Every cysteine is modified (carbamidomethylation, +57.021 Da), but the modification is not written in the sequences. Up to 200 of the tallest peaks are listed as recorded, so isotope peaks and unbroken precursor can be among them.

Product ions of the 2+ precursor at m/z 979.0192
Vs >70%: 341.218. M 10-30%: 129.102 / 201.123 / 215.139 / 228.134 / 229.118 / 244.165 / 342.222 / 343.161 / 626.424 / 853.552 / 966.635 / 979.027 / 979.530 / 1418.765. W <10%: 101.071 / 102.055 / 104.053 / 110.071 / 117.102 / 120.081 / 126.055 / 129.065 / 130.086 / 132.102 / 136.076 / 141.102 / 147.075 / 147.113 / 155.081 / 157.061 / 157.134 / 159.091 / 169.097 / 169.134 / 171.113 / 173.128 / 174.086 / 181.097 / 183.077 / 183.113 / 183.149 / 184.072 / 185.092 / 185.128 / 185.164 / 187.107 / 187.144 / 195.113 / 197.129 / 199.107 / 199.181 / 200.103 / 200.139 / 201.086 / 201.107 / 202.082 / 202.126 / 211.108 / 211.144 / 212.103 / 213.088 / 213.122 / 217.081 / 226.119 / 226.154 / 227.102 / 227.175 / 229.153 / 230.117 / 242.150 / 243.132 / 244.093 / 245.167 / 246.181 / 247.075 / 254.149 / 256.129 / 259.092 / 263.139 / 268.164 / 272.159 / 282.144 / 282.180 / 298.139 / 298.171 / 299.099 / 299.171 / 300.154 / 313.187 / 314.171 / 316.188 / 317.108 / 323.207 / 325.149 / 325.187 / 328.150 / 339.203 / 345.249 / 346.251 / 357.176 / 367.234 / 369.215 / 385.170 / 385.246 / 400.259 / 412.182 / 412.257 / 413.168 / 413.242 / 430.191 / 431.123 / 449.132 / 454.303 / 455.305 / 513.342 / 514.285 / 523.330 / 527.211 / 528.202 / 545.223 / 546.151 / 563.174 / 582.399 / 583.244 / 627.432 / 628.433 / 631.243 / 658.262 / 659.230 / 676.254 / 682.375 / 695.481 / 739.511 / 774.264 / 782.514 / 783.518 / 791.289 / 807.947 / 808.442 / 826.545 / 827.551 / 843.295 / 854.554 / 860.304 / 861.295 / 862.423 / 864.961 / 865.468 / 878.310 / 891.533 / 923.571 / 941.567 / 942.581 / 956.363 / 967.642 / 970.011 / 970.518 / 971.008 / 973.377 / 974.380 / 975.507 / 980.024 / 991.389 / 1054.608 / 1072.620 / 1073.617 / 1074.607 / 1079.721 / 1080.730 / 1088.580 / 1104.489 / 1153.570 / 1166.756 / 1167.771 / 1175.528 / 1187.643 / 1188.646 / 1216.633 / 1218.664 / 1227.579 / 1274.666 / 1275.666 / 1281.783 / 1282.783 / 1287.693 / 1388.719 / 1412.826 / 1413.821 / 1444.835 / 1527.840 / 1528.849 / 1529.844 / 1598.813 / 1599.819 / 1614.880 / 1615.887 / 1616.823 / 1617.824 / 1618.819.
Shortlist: {"DLNSDMDSILASLKLPPK": 0.99}
Molecular formula: C85H145N21O29S
Theoretical neutral mass: 1956.0238 Da
Precursor mass error: +0.0 ppm
Matched intensity: 57%
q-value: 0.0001
Protein: Trifunctional enzyme subunit alpha, mitochondrial (HADHA, P40939)
Protein's organism: Homo sapiens
Stretches of unproven order: D1-L2
Assignments: imm M (104.053), y(1)-H2O (129.102), y(1)-NH3 (130.086), y(1) (147.113), int(LA-CO) (157.134), int(NS-CO) (174.086), int(LP-CO) (183.149), int(NS-H2O) (184.072), int(LA) (185.128), int(PP) (195.113), int(IL-CO) (199.181), int(LN-CO) (200.139), a(2) (201.123), int(NS) (202.082), a(2) isotope (202.126), b(2)-H2O (211.108), int(LP) (211.144), y(2)-H2O (226.154), int(IL) (227.175), int(LN) (228.134), b(2) (229.118), y(2) (244.165), y(2) isotope (245.167), int(DM) (247.075), int(LAS-H2O) (254.149), int(LAS) (272.159), int(NSD-H2O) (299.099), int(NSD) (317.108), y(3)-H2O (323.207), b(3)-H2O (325.149), y(3) (341.218), y(3) isotope (342.222), b(3) (343.161), int(SILA) (385.246), b(4)-H2O (412.182), b(4)-NH3 (413.168), b(4) (430.191), int(SDMD) (449.132), y(4) (454.303), y(4) isotope (455.305), b(5)-H2O (527.211), b(5) (545.223), y(5) (582.399), b(6)-NH3 (659.230), b(6) (676.254), y(6) (695.481), b(7)-NH3 (774.264), y(7) (782.514), y(7) isotope (783.518), b(7) (791.289), y(15)++ (807.947), y(15)++ isotope (808.442), y(8) (853.552), y(8) isotope (854.554), b(8)-H2O (860.304), b(8)-NH3 (861.295), y(16)++ (864.961), y(16)++ isotope (865.468), y(9) (966.635), y(9) isotope (967.642), p-H2O++ (970.011), p-H2O++ isotope (970.518), y(10) (1079.721), y(10) isotope (1080.730), b(10) (1104.489), y(11) (1166.756), b(11) (1175.528), y(12) (1281.783), y(12) isotope (1282.783), y(13) (1412.826), y(13) isotope (1413.821), y(14) (1527.840), y(14) isotope (1528.849), y(14) 2nd isotope (1529.844), b(15)-H2O (1598.813), b(15)-H2O isotope (1599.819), y(15) (1614.880), y(15) isotope (1615.887), b(15) (1616.823), b(15) isotope (1617.824), b(15) 2nd isotope (1618.819)

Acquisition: Origin (species): Homo sapiens. Protease used: trypsin. Fragmentation by HCD.